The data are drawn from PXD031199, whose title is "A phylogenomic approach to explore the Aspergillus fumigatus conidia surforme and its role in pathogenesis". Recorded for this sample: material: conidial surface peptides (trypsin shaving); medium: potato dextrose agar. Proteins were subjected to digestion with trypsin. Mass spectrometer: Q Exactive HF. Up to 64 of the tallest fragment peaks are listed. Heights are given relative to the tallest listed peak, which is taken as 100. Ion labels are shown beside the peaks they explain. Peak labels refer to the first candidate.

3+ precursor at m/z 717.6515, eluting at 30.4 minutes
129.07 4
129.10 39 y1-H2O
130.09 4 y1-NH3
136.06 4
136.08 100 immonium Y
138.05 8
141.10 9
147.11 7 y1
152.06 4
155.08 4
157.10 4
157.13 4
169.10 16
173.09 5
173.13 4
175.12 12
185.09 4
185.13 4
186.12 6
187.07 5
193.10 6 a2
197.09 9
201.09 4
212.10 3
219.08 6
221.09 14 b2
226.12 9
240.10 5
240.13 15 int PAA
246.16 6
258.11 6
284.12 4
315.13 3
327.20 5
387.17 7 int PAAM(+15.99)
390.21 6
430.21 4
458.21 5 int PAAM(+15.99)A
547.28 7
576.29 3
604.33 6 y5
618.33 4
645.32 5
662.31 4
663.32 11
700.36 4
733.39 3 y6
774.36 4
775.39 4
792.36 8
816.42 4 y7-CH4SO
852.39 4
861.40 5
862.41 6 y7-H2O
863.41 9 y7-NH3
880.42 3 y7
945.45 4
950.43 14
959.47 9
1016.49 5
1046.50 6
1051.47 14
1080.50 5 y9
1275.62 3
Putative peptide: YGYPAAM(+15.99)ATEAEM(+15.99)ENTNKK - fairly high
Chemical formula: C90H139N23O34S2
Precursor error: +1.4 ppm
Explained intensity: 45%
Observed mass: 2149.933 Da
Order not fixed by the main ion series: Y1-G2, Y3-E10, A11-E12, N15-K18